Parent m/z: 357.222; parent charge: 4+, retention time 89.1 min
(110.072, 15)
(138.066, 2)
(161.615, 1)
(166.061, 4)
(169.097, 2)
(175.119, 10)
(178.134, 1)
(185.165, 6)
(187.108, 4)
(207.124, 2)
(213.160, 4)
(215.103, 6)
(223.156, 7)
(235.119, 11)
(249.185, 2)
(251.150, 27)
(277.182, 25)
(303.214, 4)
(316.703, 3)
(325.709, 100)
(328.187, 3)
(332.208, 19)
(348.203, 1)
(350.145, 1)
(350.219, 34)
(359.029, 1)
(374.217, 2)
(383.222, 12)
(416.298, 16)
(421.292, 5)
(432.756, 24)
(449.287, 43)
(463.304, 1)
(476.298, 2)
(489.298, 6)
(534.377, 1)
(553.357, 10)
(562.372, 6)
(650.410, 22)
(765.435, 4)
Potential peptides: {"HLVVIVDPHIKR": "99%"}
Mods: none
Matched intensity: 96%
Organism: Drosophila melanogaster
Measured neutral mass: 1424.859 Da
Order not fixed by the main ion series: H1-L2
Fragment ions:
175.119	y(1) +R
303.214	y(2) +K
416.298	y(3) +I
553.357	y(4) +H
277.182	y(4) 2+
650.410	y(5) +P
325.709	y(5) 2+
765.435	y(6) +D
383.222	y(6) 2+
432.756	y(7) 2+ +V
489.298	y(8) 2+ +I
251.150	b(2) +HL
350.219	b(3) +V
449.287	b(4) +V
562.372	b(5) +I
374.217	y(6)-H2O 2+
332.208	b(3)-H2O
223.156	a(2)
421.292	a(4)
534.377	a(5)
185.165	int(LV-CO)
187.108	int(VD-CO)
207.124	int(PH-CO)
213.160	int(LV)
215.103	int(VD)
235.119	int(PH)
328.187	int(IVD)
348.203	int(PHI)
350.145	int(DPH)
476.298	int(PHIK)
110.072	imm. H

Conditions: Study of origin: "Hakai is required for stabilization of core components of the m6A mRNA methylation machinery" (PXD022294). The sample is from Drosophila melanogaster. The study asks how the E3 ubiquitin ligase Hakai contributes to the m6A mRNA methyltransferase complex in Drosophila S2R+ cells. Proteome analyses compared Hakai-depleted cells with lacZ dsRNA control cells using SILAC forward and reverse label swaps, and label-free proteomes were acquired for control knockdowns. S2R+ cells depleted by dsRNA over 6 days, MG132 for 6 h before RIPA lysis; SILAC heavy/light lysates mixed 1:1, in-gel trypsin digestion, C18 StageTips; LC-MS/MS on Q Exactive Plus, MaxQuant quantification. Recorded for this sample: strain: S2R+; material: cells; genotype: control knockdown (lacZ dsRNA). Cleavage enzyme: trypsin. Precursors were fragmented using HCD; instrument: Q Exactive Plus.